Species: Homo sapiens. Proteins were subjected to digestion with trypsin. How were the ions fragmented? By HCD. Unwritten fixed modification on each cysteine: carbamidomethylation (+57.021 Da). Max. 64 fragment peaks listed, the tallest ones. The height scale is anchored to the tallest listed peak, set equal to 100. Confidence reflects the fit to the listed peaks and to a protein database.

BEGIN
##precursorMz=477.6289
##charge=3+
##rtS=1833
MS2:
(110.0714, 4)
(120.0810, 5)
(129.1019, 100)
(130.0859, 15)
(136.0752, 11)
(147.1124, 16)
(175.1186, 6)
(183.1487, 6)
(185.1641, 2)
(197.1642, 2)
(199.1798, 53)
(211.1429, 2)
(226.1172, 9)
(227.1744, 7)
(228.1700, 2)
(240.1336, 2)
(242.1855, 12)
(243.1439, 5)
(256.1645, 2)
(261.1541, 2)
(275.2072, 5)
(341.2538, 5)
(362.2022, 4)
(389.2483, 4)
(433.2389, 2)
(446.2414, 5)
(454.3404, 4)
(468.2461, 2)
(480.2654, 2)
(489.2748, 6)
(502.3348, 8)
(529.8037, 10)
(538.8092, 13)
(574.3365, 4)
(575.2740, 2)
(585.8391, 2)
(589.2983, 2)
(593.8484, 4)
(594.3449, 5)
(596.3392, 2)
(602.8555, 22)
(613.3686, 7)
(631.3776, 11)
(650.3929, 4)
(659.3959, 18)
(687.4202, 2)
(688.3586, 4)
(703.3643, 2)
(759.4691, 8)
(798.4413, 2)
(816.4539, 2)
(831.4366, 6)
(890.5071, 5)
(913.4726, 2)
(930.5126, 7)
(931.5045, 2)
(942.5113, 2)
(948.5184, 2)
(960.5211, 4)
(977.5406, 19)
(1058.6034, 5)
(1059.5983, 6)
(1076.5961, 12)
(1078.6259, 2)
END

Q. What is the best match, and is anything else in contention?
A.
- ILKVSMKELNKK 99%

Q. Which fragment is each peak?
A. 147.1124 [y1 +K], 275.2072 [y2 +K], 389.2483 [y3 +N], 502.3348 [y4 +L], 631.3776 [y5 +E], 759.4691 [y6 +K], 890.5071 [y7 +M], 977.5406 [y8 +S], 489.2748 [y8++], 538.8092 [y9++ +V], 602.8555 [y10++ +K], 659.3959 [y11++ +L], 227.1744 [b2 +IL], 454.3404 [b4 +KV], 129.1019 [y1-H2O], 130.0859 [y1-NH3], 613.3686 [y5-H2O], 960.5211 [y8-NH3], 480.2654 [y8-H2O++], 1058.6034 [y9-H2O], 529.8037 [y9-H2O++], 593.8484 [y10-H2O++], 594.3449 [y10-NH3++], 650.3929 [y11-H2O++], 199.1798 [a2], 228.1700 [internal KV], 242.1855 [internal LK], 243.1439 [internal NK], 341.2538 [internal LKV], 446.2414 [internal KVSM], 1059.5983 [y9-H2O isotope]

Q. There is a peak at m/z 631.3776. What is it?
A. m/z 631.3776 corresponds to y5, i.e. the last 5 residues (ELNKK), charge 1+.

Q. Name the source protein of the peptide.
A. Protein delta homolog 1 (DLK1, P80370), residues 284 to 295.

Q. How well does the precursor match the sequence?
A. The calculated m/z is 477.6303, so the error is -2.9 ppm.

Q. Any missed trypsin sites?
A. Cleavage did not occur after K3, K7 and K11; the total is 3.